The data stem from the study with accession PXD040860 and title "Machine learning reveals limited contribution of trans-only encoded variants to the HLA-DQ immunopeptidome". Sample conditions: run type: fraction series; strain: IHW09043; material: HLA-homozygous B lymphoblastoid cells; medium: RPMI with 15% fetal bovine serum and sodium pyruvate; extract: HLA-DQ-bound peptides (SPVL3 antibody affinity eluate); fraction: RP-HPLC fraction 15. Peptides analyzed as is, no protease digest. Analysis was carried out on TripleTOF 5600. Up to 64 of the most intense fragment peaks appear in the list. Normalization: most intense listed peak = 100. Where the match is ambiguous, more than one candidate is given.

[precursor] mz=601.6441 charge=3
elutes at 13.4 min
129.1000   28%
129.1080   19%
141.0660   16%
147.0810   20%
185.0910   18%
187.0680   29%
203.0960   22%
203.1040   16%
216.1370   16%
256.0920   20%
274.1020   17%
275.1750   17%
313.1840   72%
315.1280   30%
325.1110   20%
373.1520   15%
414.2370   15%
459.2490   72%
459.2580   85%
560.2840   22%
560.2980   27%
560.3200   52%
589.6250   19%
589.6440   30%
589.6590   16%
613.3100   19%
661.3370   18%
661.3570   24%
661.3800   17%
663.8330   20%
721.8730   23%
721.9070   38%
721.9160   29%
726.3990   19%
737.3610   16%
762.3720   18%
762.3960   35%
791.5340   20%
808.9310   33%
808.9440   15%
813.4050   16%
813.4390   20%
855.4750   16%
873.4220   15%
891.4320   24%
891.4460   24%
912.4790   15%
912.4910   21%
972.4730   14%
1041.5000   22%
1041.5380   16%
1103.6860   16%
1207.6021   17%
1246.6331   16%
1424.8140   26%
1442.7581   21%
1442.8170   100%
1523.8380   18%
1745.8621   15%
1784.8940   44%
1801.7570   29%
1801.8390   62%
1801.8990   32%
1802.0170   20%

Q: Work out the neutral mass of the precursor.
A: Multiplying (m/z − 1.00728) by 3 gives a neutral mass of 1801.910 Da.

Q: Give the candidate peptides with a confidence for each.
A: {"ADSSPVKAGVETTTPSKQ": 0.99}

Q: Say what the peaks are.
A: 147.0810 (y1); 187.0680 (b2); 256.0920 (b3-H2O); 274.1020 (b3); 275.1750 (y2); 313.1840 (int(PSK)); 414.2370 (int(TPSK)); 459.2580 (y4); 560.2980 (y5); 613.3100 (b13-H2O^2); 661.3570 (y6); 663.8330 (b14-H2O^2); 721.9070 (y14^2); 762.3960 (y7); 808.9310 (y16^2); 813.4050 (b9); 873.4220 (y8-H2O); 891.4460 (y8); 912.4790 (b10); 972.4730 (y9-H2O); 1041.5380 (b11); 1246.6331 (y12); 1424.8140 (y14-H2O); 1442.7581 (y14)